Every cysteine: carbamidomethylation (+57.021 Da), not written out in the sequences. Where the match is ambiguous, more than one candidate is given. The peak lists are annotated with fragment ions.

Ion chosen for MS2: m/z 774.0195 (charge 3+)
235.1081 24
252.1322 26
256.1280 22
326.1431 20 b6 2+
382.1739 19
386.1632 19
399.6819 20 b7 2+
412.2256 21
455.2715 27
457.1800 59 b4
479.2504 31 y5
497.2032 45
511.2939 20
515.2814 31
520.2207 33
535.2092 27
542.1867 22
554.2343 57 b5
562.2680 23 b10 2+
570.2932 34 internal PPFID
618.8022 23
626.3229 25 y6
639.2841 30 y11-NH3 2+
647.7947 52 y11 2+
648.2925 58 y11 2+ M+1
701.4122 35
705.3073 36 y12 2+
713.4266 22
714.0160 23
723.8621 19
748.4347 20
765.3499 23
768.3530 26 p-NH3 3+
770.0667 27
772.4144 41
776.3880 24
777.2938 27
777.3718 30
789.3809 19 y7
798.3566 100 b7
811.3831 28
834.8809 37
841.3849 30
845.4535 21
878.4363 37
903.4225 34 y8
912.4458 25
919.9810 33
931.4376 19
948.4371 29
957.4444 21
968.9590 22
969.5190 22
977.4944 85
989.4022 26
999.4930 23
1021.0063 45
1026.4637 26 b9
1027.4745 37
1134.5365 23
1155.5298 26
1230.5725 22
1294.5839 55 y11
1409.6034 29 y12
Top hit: DHGFPPFIDPFM(ox)NYFSSTGK
How sure: 99%
Mods: oxidation on M12; Calculated monoisotopic mass: 2319.0307 Da; Backbone bonds with an ion: 11 of 19; Stretches of unproven order: D1-F4, F11-M12, S16-K20

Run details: The sample comes from Arabidopsis thaliana. The sample was digested using trypsin. These spectra were measured on maXis.